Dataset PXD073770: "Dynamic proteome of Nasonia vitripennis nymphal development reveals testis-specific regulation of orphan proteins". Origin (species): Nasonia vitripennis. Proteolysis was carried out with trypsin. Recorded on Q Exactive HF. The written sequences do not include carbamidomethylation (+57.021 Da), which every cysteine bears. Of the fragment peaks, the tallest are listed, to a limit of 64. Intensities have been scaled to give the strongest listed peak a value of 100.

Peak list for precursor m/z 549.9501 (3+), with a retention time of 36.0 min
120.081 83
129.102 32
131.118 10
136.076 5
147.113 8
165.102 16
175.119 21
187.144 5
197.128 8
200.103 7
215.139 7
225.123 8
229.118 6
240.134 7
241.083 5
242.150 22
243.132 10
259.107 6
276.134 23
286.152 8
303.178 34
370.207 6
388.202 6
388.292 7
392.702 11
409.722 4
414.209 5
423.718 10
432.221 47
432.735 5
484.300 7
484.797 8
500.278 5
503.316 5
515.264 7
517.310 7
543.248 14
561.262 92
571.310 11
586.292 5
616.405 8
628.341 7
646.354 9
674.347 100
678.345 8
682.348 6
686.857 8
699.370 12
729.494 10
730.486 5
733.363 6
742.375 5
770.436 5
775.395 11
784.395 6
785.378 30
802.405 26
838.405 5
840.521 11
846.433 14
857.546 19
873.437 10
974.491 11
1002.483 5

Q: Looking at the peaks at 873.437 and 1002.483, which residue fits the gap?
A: The residue matching the gap of 129.046 is glutamate (E), residue mass 129.043.

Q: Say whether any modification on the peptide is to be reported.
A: The answer is no.

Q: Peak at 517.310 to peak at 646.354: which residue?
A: The residue mass of glutamate (E) is 129.043, which matches the gap of 129.044.

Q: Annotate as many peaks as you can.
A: 674.347 (y5), 561.262 (y4), 120.081 (imm F), 432.221 (y3), 303.178 (y2), 785.378 (y6-NH3), 802.405 (y6), 276.134 (b2), 242.150 (int(QL)), 175.119 (y1), 846.433 (b7), 543.248 (y4-H2O), 775.395 (b6), 974.491 (b8), 392.702 (y6-H2O²⁺), 243.132 (int(LE)), 873.437 (y7), 423.718 (b7²⁺), 646.354 (b5), 286.152 (y2-NH3), 225.123 (int(LE-H2O)), 678.345 (y11-NH3²⁺), 686.857 (y11²⁺), 215.139 (int(LE-CO)), 200.103 (int(AQ)), 517.310 (b4), 628.341 (b5-H2O), 388.202 (b6²⁺), 259.107 (b2-NH3), 784.395 (y6-H2O), 1002.483 (y8), 742.375 (y12-NH3²⁺), 414.209 (y3-H2O)

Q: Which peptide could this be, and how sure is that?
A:
- FQKLEEAQLEEQR (confidence 0.99)

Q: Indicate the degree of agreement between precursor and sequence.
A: A theoretical m/z of 549.9494 puts the error at +1.3 ppm.

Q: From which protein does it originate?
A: Ubiquitin carboxyl-terminal hydrolase (A0A7M7IR85), residues 370 to 382 (shared; other genes: 1).

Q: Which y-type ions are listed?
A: y1, y2, y3, y4, y5, y6, y7, y8 and y11.

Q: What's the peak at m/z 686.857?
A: The ion y11²⁺ gives the peak at m/z 686.857; it corresponds to the last 11 residues (KLEEAQLEEQR), charge 2+.